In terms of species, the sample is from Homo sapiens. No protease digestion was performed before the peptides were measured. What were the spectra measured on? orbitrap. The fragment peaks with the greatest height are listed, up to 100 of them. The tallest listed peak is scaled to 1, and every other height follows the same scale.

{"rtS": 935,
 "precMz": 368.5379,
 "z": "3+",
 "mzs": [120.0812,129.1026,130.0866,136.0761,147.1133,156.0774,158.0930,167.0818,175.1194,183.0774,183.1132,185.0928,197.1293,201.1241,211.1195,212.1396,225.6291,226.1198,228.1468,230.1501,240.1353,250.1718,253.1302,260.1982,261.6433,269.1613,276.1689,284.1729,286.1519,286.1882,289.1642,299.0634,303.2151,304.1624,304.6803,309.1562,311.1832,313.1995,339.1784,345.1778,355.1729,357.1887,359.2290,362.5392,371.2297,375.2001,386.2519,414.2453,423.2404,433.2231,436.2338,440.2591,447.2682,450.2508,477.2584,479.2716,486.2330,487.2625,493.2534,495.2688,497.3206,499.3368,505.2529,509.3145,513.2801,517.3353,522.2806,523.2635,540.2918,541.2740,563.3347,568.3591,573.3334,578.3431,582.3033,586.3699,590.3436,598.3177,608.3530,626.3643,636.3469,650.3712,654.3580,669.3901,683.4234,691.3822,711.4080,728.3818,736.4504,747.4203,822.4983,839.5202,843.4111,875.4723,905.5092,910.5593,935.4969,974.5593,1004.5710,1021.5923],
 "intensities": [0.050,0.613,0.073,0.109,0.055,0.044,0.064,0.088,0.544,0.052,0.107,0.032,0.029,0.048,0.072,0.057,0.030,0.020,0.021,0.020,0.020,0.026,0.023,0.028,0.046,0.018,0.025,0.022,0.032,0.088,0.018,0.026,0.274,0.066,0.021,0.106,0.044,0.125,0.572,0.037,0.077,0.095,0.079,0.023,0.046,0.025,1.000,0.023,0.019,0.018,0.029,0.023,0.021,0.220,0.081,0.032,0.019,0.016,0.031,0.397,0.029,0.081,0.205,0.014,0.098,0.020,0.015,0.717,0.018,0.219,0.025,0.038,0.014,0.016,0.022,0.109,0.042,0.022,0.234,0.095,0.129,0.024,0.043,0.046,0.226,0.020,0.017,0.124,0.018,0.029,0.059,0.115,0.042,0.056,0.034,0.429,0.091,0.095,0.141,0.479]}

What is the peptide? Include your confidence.
EARPSIM[Oxidation]KR (very strong)

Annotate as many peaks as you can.
175.1194 y1, 303.2151 y2, 450.2508 y3, 225.6291 y3++, 563.3347 y4, 650.3712 y5, 747.4203 y6, 974.5593 y8, 357.1887 b3, 541.2740 b5, 654.3580 b6, 158.0930 y1-NH3, 286.1882 y2-NH3, 386.2519 y3-CH4SO, 433.2231 y3-NH3, 499.3368 y4-CH4SO, 586.3699 y5-CH4SO, 683.4234 y6-CH4SO, 839.5202 y7-CH4SO, 910.5593 y8-CH4SO, 479.2716 y8-NH3++, 183.0774 b2-H2O, 339.1784 b3-H2O, 436.2338 b4-H2O, 523.2635 b5-H2O, 636.3469 b6-H2O, 513.2801 a5, 626.3643 a6, 362.5392 prec-H2O+++

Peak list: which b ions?
b3, b5 and b6.

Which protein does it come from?
Zinc finger protein 638 (ZNF638, Q14966), residues 1494 to 1502.

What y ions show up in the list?
y1, y2, y3, y4, y5, y6 and y8.